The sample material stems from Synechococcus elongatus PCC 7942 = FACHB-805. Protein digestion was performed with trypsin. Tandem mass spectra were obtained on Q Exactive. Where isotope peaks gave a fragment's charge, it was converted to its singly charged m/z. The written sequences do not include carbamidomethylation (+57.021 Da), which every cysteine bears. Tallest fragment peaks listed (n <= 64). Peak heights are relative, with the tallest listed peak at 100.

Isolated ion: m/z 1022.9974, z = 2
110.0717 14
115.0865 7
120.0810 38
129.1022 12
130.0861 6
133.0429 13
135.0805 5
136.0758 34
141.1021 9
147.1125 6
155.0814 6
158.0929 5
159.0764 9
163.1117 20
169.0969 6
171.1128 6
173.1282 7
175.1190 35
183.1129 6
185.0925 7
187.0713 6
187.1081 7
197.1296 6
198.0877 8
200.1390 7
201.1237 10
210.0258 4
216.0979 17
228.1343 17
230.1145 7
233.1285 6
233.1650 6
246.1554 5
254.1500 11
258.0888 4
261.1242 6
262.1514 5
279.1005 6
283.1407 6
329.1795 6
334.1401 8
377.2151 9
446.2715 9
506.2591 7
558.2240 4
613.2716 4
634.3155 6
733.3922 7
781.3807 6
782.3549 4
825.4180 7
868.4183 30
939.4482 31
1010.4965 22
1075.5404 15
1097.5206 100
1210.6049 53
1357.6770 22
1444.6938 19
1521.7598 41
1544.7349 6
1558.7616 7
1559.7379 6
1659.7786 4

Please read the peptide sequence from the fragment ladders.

At charge 2+, a precursor m/z of 1022.9974 gives a neutral mass of 2043.980 Da.

y ions, from the C-terminus, starting at water plus a proton (19.018):
y1 175.1190: +156.1012 = R
y3 377.2151: +202.0961 = a gap, perhaps A + M, or T + T
y4 506.2591: +129.0440 = E
y5 634.3155: +128.0564 = Q
y6 781.3807: +147.0652 = F
y7 868.4183: +87.0376 = S
y8 939.4482: +71.0299 = A
y9 1010.4965: +71.0483 = A
y10 1097.5206: +87.0241 = S
y11 1210.6049: +113.0843 = L/I
y12 1357.6770: +147.0721 = F
y13 1444.6938: +87.0168 = S
y15 1659.7786: +215.0848 = a gap, perhaps N + T, or Q + S
Difference between MH+ and the last y ion: 385.21 = unidentified residues

Sequence with mass gaps: <385.21><215.0848>SFLSAASFQE<202.0961>R. Leu and Ile weigh the same, so both are written L.

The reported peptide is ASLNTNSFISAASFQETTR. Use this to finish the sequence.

The gap of 385.21 is ASLN, calculated 385.196.
The gap of 215.0848 is TN, calculated 215.091.
The gap of 202.0961 is TT, calculated 202.095.
The peptide's calculated mass is 2043.986 Da.

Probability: 99%
Peak annotations: y(1) 175.12, y(3) 377.22, y(4) 506.26, y(5) 634.32, y(6) 781.38, y(7) 868.42, y(8) 939.45, y(9) 1010.50, y(10) 1097.52, y(11) 1210.60, y(12) 1357.68, y(13) 1444.69, y(14) 1558.76, y(15) 1659.78, b(2) 159.08, y(1)-NH3 158.09, b(3)-H2O 254.15, int(SL-CO) 173.13, int(SL-H2O) 183.11, int(NT-H2O) 198.09, int(LN-CO) 200.14, int(SL) 201.12, int(NT) 216.10, int(LN) 228.13, int(SAA) 230.11, int(LNT) 329.18, Imm-F 120.08